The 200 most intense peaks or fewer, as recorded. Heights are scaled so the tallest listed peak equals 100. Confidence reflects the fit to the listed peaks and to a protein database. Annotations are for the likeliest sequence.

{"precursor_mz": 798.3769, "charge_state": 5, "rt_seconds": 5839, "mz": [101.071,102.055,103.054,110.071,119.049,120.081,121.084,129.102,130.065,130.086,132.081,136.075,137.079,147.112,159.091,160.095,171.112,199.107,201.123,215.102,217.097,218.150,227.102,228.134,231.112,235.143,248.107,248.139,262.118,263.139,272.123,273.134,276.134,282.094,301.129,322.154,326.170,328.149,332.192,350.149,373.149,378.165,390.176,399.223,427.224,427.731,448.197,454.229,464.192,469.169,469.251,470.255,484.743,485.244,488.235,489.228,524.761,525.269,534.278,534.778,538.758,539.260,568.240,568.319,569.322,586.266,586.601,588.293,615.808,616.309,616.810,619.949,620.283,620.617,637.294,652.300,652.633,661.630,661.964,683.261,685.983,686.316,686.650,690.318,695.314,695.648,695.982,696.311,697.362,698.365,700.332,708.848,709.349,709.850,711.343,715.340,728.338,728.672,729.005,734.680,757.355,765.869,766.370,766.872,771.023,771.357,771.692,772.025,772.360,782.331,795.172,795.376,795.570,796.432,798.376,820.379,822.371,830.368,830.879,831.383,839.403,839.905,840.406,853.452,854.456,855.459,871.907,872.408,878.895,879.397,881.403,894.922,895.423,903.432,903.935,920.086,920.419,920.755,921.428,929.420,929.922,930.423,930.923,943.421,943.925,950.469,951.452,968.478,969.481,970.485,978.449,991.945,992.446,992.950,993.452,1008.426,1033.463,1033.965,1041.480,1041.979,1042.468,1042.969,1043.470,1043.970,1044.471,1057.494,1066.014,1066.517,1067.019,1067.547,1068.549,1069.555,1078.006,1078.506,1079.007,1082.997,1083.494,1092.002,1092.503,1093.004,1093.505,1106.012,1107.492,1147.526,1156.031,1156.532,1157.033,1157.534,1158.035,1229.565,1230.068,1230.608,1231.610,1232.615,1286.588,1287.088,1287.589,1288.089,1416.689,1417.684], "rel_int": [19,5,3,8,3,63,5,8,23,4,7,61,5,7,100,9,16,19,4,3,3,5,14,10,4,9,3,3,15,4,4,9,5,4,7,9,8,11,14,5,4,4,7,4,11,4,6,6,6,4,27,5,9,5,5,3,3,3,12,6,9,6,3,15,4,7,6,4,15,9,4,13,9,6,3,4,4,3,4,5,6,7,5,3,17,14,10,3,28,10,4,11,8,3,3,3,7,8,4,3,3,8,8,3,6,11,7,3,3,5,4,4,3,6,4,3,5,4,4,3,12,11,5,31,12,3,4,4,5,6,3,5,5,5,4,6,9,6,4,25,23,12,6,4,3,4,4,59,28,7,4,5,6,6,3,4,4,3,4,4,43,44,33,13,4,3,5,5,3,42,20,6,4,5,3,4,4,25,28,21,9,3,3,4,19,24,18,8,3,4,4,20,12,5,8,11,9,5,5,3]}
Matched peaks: 147.112 -> y1, 218.150 -> y2, 332.192 -> y3, 469.251 -> y4, 568.319 -> y5, 697.362 -> y6, 796.432 -> y7, 853.452 -> y8, 968.478 -> y9, 484.743 -> y9^2+, 1067.547 -> y10, 534.278 -> y10^2+, 1230.608 -> y11, 615.808 -> y11^2+, 1416.689 -> y12, 708.848 -> y12^2+, 765.869 -> y13^2+, 839.403 -> y14^2+, 903.432 -> y15^2+, 1066.014 -> y18^2+, 129.102 -> y1-H2O, 130.086 -> y1-NH3, 201.123 -> y2-NH3, 950.469 -> y9-H2O, 951.452 -> y9-NH3, 700.332 -> y12-NH3^2+, 757.355 -> y13-NH3^2+, 894.922 -> y15-NH3^2+, 1057.494 -> y18-NH3^2+, 1147.526 -> b20-NH3^2+, 798.376 -> prec^5+, 171.112 -> int(TP-CO), 199.107 -> int(TP), 215.102 -> int(VD), 227.102 -> int(PE), 228.134 -> int(VQ), 235.143 -> int(YV-CO), 248.139 -> int(QF-CO), 262.118 -> int(FN), 263.139 -> int(YV), 272.123 -> int(VDG), 273.134 -> int(NW-CO), 276.134 -> int(QF), 301.129 -> int(NW), 322.154 -> int(WY-CO), 326.170 -> int(PEV), 328.149 -> int(TPE), 350.149 -> int(WY), 378.165 -> int(YVD), 390.176 -> int(QFN), 448.197 -> int(FNW), 454.229 -> int(PEVQ), 464.192 -> int(NWY), 686.316 -> int(PEVTC(cam)V), 715.340 -> int(PEVQFN), 101.071 -> immonium Q, 102.055 -> immonium E, 110.071 -> immonium H, 120.081 -> immonium F, 136.075 -> immonium Y, 159.091 -> immonium W, 121.084 -> immonium F isotope, 137.079 -> immonium Y isotope, 160.095 -> immonium W isotope, 470.255 -> y4 isotope, 485.244 -> y9^2+ isotope, 534.778 -> y10^2+ isotope, 569.322 -> y5 isotope, 616.309 -> y11^2+ isotope, 616.810 -> y11^2+ 2nd isotope, 698.365 -> y6 isotope, 709.349 -> y12^2+ isotope, 709.850 -> y12^2+ 2nd isotope, 766.370 -> y13^2+ isotope, 766.872 -> y13^2+ 2nd isotope, 839.905 -> y14^2+ isotope, 840.406 -> y14^2+ 2nd isotope, 854.456 -> y8 isotope, 855.459 -> y8 2nd isotope, 895.423 -> y15-NH3^2+ isotope, 903.935 -> y15^2+ isotope, 969.481 -> y9 isotope, 970.485 -> y9 2nd isotope, 1066.517 -> y18^2+ isotope, 1067.019 -> y18^2+ 2nd isotope, 1068.549 -> y10 isotope, 1069.555 -> y10 2nd isotope, 1231.610 -> y11 isotope, 1232.615 -> y11 2nd isotope, 1417.684 -> y12 isotope
What it could be:
  (carb)-RTPEVTC(cam)VVVDVSQEDPEVQFNWYVDGVEVHNAK	0.90
Elemental formula: C174H263N47O59S; Calculated mass: 3986.8745 Da; Error: -6.6 ppm; Bond coverage: 16 of 33; Protein's organism: Homo sapiens

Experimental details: Species sampled: Homo sapiens. The data were collected using HCD fragmentation.